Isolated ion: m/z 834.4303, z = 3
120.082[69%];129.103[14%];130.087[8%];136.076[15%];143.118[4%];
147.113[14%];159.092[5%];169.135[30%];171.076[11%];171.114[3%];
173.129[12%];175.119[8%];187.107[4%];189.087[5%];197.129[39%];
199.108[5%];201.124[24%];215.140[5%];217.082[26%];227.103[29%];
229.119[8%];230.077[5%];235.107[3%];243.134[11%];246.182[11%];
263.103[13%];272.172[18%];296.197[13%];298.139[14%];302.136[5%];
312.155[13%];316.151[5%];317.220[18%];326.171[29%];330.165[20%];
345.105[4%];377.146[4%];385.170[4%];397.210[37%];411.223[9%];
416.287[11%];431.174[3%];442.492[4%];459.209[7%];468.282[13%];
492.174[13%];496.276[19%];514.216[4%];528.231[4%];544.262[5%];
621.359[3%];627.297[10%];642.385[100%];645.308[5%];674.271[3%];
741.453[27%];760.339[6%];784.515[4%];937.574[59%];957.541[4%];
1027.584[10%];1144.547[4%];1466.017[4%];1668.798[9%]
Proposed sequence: TDIESVDISIFDNDPVVPEVAVK - firm
Mods: none
Molecular formula: C111H177N25O40
Error: +4.2 ppm
Share of listed intensity explained: 86%
Bonds covered: 12 of 22
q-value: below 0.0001
Order taken from the database: T1-D2, S5-V6, I8-D14, P15-V16, P18-E19
Peak assignments: 120.082 imm(F), 129.103 y1-H2O, 130.087 y1-NH3, 143.118 internal VA-CO, 147.113 y1, 169.135 internal PV-CO, 171.114 internal VA, 173.129 internal IS-CO, 187.107 internal SV, 189.087 a2, 197.129 internal PV, 199.108 internal PE-CO, 201.124 internal IS, 215.140 internal IE-CO, 217.082 b2, 227.103 internal PE, 229.119 internal DI, 230.077 internal DN, 235.107 internal FD-CO, 243.134 internal IE, 246.182 y2, 263.103 internal FD, 296.197 internal PVV, 298.139 internal ESV-H2O, 302.136 internal SVD, 312.155 b3-H2O, 316.151 internal ESV, 317.220 y3, 326.171 internal VPE, 330.165 b3, 345.105 internal DND, 377.146 internal FDN, 397.210 internal PEVA, 411.223 internal DPVV, 416.287 y4, 459.209 b4, 492.174 internal FDND, 496.276 internal PEVAV, 528.231 b5-H2O, 621.359 internal PVVPEV, 627.297 b6-H2O, 642.385 y6, 645.308 b6, 741.453 y7, 760.339 b7, 937.574 y9

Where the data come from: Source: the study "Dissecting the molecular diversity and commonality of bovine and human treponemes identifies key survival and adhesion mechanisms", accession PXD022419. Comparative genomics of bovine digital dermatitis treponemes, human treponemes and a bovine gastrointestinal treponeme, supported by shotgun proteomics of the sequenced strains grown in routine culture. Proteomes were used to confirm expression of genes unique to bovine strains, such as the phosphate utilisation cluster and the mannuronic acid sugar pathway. Sample conditions: material: cell pellet. The enzyme used for digestion was trypsin. Instrument for these spectra: Q Exactive.